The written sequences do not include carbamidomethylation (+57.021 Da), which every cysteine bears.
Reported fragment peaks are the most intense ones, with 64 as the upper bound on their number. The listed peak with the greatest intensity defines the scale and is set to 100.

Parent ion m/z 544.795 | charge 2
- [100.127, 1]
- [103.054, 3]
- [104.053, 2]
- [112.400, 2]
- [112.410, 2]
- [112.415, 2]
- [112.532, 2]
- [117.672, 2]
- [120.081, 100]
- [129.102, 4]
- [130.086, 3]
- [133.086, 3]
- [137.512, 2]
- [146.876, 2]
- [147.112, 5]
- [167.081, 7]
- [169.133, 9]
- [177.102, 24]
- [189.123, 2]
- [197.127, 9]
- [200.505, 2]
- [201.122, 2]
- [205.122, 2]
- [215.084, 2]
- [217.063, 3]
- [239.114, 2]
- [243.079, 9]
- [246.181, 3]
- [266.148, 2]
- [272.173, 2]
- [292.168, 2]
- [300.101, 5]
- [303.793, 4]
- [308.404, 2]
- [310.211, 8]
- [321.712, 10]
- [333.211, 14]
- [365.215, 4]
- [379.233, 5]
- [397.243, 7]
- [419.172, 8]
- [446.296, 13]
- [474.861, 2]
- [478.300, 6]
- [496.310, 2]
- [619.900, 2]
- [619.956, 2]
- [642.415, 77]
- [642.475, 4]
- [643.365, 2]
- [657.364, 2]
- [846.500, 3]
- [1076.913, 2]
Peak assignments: 147.112 is y1 +K; 246.181 is y2 +V; 333.211 is y3 +S; 446.296 is y4 +L; 642.415 is y6 +PV; 321.712 is y6(2+); 846.500 is y8 +GF; 243.079 is b2 +[Gln->pyro-Glu]-QM; 300.101 is b3 +G; 129.102 is y1-H2O; 130.086 is y1-NH3; 215.084 is a2; 169.133 is internal-PV-CO; 197.127 is internal-PV; 201.122 is internal-LS; 310.211 is internal-PVL; 397.243 is internal-PVLS; 496.310 is internal-PVLSV; 104.053 is imm M; 120.081 is imm F
Matches: {"[Gln->pyro-Glu]-QMGFPVLSVK": "99%"}
Mods: cyclisation to pyroglutamate on the N-terminus
Chemical formula: C51H81N11O13S
Calculated monoisotopic mass: 1087.5736 Da
Backbone bonds with an ion: 7 of 9
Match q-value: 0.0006
Protein match: Aminopeptidase (LOC116307796, A0A6P8J852)

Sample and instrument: Sample organism: Actinia fragacea. SDT lysis with sonication (tissues homogenised), FASP with trypsin digestion, C18 desalting; nano-LC-MS/MS on PepMap C18 column, Q Exactive HF, positive mode, data-dependent top-15 acquisition. Experimental condition: extract: SDT buffer protein extract, trypsin digest. The peptides result from digestion with trypsin. Mass spectrometer: Q Exactive HF.